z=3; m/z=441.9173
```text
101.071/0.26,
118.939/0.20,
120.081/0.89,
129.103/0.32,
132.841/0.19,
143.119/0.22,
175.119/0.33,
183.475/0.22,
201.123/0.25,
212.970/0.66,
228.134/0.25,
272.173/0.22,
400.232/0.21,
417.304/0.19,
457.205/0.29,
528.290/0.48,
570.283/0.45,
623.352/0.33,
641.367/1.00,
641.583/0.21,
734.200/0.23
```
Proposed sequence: NLDNIILQQPR (confidence 0.99)
Mods: none; Calculated monoisotopic mass: 1322.7306 Da; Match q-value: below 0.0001; Protein: Exocyst complex component (EXOC6B, A0AAA9ST33); Position in protein: 229-239; Neutral mass: 1322.730 Da
Ion assignments: 641.367 = y5 | 528.290 = y4 | 570.283 = b5 | 175.119 = y1 | 457.205 = b4 | 101.071 = Q immonium | 228.134 = b2 | 272.173 = y2 | 400.232 = y3

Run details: The sample under study is from Bos taurus. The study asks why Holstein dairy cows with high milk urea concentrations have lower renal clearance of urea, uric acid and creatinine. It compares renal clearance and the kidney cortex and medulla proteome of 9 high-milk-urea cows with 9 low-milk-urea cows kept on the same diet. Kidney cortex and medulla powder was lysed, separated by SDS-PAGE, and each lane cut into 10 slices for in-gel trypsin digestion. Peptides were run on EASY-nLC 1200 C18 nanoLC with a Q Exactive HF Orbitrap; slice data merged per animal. The digest was prepared with trypsin. Run on Q Exactive HF.